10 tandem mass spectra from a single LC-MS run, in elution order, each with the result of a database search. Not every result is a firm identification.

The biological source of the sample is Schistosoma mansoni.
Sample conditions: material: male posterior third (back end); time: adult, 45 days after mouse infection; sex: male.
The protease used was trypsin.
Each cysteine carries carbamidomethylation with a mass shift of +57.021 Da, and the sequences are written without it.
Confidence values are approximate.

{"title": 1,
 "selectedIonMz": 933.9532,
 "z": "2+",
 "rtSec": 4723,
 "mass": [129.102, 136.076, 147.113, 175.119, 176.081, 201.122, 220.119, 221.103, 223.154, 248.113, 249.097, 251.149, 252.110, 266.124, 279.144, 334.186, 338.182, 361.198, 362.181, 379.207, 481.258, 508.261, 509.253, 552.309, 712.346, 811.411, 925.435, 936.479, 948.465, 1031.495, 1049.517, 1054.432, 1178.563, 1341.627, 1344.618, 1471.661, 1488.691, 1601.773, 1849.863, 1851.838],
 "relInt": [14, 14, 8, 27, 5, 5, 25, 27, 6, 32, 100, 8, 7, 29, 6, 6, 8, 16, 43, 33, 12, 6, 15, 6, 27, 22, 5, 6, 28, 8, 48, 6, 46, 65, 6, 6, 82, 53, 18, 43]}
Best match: QHLFYETHVCTIYR [99%]
Elemental formula: C85H123N23O23S
Protein: DUF3800 domain-containing protein (G4LX23)
Observed mass: 1865.892 Da
Annotated peaks:
175.119  y(1)
338.182  y(2)
552.309  y(4)
712.346  y(5)
811.411  y(6)
948.465  y(7)
1049.517  y(8)
1178.563  y(9)
1341.627  y(10)
1488.691  y(11)
1601.773  y(12)
266.124  b(2)
379.207  b(3)
1471.661  y(11)-NH3
248.113  b(2)-H2O
249.097  b(2)-NH3
361.198  b(3)-H2O
362.181  b(3)-NH3
508.261  b(4)-H2O
509.253  b(4)-NH3
925.435  precursor-NH3^2+
223.154  internal HL-CO
251.149  internal HL
136.076  imm. Y

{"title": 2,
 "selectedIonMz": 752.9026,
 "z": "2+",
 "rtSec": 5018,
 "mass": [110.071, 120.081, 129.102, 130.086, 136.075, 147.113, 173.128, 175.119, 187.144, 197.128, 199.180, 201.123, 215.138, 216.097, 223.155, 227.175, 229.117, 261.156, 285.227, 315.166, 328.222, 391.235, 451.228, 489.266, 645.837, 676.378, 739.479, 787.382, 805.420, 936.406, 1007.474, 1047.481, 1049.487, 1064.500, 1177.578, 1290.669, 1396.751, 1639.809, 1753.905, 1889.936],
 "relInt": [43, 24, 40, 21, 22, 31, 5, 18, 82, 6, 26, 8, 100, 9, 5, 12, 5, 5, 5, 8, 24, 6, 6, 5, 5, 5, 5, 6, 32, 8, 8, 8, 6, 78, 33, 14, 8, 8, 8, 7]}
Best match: TLLIGSDEREPFK [99%]
Elemental formula: C67H109N17O22
Protein: phosphoglucomutase (alpha-D-glucose-1,6-bisphosphate-dependent) (A0A5K4FE41)
Observed mass: 1503.791 Da
Annotated peaks:
147.113  y(1)
391.235  y(3)
676.378  y(5)
805.420  y(6)
1007.474  y(8)
1064.500  y(9)
1177.578  y(10)
1290.669  y(11)
645.837  y(11)^2+
215.138  b(2)
328.222  b(3)
129.102  y(1)-H2O
130.086  y(1)-NH3
1047.481  y(9)-NH3
197.128  b(2)-H2O
187.144  a(2)
199.180  internal LL-CO
227.175  internal LL
120.081  imm. F

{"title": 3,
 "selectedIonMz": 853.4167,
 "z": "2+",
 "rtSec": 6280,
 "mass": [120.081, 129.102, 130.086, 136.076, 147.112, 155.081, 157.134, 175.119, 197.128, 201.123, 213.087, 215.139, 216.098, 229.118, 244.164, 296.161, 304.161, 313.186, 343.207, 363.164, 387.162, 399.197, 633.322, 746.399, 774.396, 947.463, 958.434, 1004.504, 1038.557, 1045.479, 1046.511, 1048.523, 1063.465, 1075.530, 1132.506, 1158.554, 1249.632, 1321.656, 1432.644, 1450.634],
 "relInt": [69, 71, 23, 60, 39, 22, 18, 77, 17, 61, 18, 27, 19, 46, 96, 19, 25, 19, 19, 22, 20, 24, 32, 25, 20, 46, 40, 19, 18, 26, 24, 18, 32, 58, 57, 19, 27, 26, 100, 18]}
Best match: QAIEM[Oxidation]AVSALTTDDPK [90%]
Elemental formula: C71H120N18O28S
Observed mass: 1704.819 Da
Annotated peaks:
147.112  y(1)
244.164  y(2)
947.463  y(9)
313.186  b(3)
129.102  y(1)-H2O
130.086  y(1)-NH3
296.161  b(3)-NH3

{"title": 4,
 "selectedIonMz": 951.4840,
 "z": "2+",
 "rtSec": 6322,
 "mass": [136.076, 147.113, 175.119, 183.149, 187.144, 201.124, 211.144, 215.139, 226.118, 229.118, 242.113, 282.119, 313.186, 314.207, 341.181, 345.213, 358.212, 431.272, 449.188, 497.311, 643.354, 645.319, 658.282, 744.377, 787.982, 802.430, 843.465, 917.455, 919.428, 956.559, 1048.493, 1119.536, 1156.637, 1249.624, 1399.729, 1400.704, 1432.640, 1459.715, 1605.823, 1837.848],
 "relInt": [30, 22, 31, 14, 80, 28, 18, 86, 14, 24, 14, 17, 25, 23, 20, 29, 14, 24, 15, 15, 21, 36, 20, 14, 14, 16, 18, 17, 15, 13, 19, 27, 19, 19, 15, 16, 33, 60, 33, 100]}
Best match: TIVEPSGVAMDIDQTPTK [99%]
Elemental formula: C81H136N20O30S
Protein: 26S proteasome non-ATPase regulatory subunit 4 (O17453)
Observed mass: 1900.953 Da
Annotated peaks:
147.113  y(1)
345.213  y(3)
802.430  y(7)
917.455  y(8)
1048.493  y(9)
1119.536  y(10)
1459.715  y(14)
215.139  b(2)
314.207  b(3)
187.144  a(2)
242.113  internal PSG
341.181  internal PSGV

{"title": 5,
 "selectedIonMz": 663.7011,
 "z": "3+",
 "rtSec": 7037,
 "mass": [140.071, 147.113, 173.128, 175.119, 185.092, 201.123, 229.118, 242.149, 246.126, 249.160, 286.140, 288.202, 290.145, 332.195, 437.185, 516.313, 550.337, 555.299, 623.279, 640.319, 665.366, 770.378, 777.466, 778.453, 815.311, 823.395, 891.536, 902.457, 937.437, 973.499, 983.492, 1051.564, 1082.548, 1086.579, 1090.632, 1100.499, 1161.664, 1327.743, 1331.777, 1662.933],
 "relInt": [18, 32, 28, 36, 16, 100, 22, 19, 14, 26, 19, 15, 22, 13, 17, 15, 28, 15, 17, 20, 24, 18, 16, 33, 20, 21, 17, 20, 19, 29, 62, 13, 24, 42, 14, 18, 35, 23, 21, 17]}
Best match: QTPPPHAVAAELNIYVIR [90%]
Elemental formula: C91H145N25O25
Protein: DUF3421 domain-containing protein (G4V6M3)
Observed mass: 1988.081 Da
Annotated peaks:
175.119  y(1)
288.202  y(2)
550.337  y(4)
777.466  y(6)
1090.632  y(9)
1161.664  y(10)
1331.777  y(12)
1662.933  y(15)
640.319  b(6)-H2O
1082.548  b(11)-NH3
242.149  internal AVA

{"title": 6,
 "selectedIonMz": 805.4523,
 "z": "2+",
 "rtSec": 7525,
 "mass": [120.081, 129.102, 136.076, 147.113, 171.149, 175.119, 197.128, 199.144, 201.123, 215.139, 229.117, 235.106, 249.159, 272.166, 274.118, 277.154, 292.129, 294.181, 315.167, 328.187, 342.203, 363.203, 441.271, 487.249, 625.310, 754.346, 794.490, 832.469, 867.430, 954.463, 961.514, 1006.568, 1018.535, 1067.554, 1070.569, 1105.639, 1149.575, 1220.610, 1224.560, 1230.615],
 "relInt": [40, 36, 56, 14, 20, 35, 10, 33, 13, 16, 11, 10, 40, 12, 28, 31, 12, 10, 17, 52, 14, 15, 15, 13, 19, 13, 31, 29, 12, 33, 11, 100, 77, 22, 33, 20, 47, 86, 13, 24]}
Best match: VVEIVPDNPIVIM[Oxidation]R [90%]
Elemental formula: C72H124N18O21S
Observed mass: 1608.890 Da
Annotated peaks:
175.119  y(1)
1070.569  y(9)
199.144  b(2)
328.187  b(3)
441.271  b(4)
794.490  y(7)-CH4SO
1006.568  y(9)-CH4SO
1105.639  y(10)-CH4SO
171.149  a(2)
Further peaks fit a co-eluting peptide: FSGVAMGEACTIVLR (2+), giving b(2) 235.106, b(3) 292.129, y(7) 832.469, y(8) 961.514, y(9) 1018.535, y(10) 1149.575, y(11) 1220.610

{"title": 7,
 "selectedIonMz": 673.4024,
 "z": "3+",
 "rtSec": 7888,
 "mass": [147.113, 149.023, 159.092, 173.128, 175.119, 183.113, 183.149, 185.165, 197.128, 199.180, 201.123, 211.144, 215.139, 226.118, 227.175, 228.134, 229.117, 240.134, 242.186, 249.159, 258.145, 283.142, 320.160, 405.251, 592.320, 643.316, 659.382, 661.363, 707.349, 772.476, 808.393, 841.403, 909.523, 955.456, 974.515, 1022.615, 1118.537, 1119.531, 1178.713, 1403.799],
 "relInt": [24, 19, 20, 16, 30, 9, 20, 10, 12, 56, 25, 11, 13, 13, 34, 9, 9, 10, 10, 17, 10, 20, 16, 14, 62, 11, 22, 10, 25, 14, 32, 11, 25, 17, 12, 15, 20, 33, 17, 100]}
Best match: LKYPLPQGVLHINIISGR [99%]
Elemental formula: C94H156N26O23
Protein: C2 domain-containing protein (A0A5K4F3F5)
Observed mass: 2017.185 Da
Annotated peaks:
175.119  y(1)
659.382  y(6)
772.476  y(7)
909.523  y(8)
1022.615  y(9)
1178.713  y(11)
1403.799  y(13)
242.186  b(2)
405.251  b(3)
240.134  internal ISG-H2O
258.145  internal ISG
283.142  internal PQG

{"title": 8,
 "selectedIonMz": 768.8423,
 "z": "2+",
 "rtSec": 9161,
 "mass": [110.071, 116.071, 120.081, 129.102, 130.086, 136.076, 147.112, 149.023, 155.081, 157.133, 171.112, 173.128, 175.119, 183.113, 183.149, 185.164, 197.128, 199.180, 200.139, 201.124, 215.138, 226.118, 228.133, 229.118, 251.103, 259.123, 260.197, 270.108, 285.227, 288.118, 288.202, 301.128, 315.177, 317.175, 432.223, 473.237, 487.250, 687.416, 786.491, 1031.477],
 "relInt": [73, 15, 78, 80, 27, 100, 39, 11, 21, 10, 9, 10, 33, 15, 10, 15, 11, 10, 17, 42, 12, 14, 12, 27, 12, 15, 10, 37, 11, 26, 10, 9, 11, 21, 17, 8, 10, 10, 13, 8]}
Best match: ATDLAGDGSWMHYL [60%]
Observed mass: 1535.670 Da
Annotated peaks:
432.223  y(3)
288.118  b(3)
155.081  b(2)-H2O
270.108  b(3)-H2O
110.071  imm. H
136.076  imm. Y

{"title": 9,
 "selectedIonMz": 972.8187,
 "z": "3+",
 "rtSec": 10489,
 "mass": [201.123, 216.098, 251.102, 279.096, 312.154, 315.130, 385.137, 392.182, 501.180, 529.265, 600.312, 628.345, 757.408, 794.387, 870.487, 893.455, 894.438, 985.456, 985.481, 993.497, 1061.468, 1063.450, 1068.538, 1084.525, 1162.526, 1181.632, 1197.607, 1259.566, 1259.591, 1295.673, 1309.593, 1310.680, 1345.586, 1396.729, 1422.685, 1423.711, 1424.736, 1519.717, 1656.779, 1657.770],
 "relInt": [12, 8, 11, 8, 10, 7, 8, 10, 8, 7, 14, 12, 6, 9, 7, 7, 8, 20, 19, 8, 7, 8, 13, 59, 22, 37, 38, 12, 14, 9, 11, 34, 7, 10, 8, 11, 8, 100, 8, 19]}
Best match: LSQADITVFTALHPLFTHVYEENDR [90%]
Elemental formula: C132H198N34O41
Protein: Elongation factor 1-gamma, putative (G4LXB1)
Observed mass: 2915.434 Da
Annotated peaks:
1061.468  y(8)
1162.526  y(9)
1309.593  y(10)
1422.685  y(11)
1519.717  y(12)
1656.779  y(13)
201.123  b(2)
312.154  b(3)-NH3
315.130  internal QAD
392.182  internal VYE

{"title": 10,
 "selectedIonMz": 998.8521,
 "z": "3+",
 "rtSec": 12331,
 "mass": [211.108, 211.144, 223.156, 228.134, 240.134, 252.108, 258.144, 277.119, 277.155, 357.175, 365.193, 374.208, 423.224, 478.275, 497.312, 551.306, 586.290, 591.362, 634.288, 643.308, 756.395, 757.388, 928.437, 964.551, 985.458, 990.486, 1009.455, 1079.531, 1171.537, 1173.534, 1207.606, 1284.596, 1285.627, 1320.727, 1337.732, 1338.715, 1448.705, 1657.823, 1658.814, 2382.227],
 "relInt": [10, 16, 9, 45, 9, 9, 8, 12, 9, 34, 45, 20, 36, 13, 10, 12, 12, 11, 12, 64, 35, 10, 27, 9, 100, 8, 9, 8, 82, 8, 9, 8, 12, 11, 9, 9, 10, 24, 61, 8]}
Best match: NLENYLLLNHIPLYLWGGDIGYFEK [90%]
Elemental formula: C144H208N32O38
Observed mass: 2993.534 Da
Annotated peaks:
423.224  y(3)
586.290  y(4)
643.308  y(5)
756.395  y(6)
928.437  y(8)
985.458  y(9)
1171.537  y(10)
1657.823  y(14)
228.134  b(2)
357.175  b(3)
634.288  b(5)
1337.732  b(11)
258.144  y(2)-H2O
211.108  b(2)-NH3
1207.606  b(10)-NH3
211.144  internal IP
252.108  internal NH
277.119  internal FE
277.155  internal YL
365.193  internal LNH
374.208  internal PLY
478.275  internal LLNH